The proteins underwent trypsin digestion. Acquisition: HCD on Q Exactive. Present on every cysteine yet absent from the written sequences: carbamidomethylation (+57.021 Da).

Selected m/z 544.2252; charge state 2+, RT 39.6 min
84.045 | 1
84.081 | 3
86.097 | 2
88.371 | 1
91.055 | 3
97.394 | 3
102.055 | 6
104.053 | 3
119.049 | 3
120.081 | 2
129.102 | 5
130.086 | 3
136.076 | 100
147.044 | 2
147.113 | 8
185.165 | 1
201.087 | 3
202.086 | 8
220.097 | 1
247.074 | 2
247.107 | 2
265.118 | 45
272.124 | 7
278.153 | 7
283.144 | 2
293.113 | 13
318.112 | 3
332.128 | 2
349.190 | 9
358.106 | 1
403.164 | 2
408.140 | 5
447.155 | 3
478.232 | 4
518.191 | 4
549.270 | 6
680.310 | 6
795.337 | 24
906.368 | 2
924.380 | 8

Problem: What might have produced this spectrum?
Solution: YEDMAEAMK (secure, 99%)

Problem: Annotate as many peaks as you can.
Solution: 84.05 Imm-E-H2O, 84.08 Imm-K-NH3, 102.06 Imm-E, 104.05 Imm-M, 129.10 y1-H2O, 130.09 y1-NH3, 136.08 Imm-Y, 147.11 y1, 201.09 internal AE, 247.07 internal DM, 265.12 a2, 272.12 internal AEA, 278.15 y2, 293.11 b2, 318.11 internal DMA, 332.13 internal MAE, 349.19 y3, 403.16 internal MAEA, 408.14 b3, 447.16 internal EDMA, 478.23 y4, 549.27 y5, 680.31 y6, 795.34 y7, 906.37 y8-H2O, 924.38 y8